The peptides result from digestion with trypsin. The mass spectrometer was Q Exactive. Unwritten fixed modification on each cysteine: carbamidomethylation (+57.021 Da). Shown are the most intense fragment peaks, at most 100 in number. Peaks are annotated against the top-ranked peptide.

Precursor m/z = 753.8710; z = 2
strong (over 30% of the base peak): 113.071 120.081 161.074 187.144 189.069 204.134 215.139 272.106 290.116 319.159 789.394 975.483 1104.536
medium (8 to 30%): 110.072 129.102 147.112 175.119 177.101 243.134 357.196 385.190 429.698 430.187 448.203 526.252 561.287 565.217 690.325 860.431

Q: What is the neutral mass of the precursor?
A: Computed: 1505.727 Da. Method: (m/z − 1.00728) × 2.

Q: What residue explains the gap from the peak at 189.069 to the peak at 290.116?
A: The two peaks differ by 101.047; this matches threonine (T), residue mass 101.048.

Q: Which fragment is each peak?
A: y1 (147.112); y2 (204.134); y3 (319.159); y4 (448.203); y5 (561.287); y6 (690.325); y7 (789.394); y9 (975.483); y10 (1104.536); b2 (189.069); b3 (290.116); y1-18 (129.102); y4-18 (430.187); b3-18 (272.106); b4-18 (385.190); a2 (161.074); int. TL-28 (187.144); int. TL (215.139); int. LE (243.134)

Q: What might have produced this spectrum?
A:
- GMTLESVVELEN[Deamidated]GK [0.99]

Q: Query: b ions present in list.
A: b2 and b3.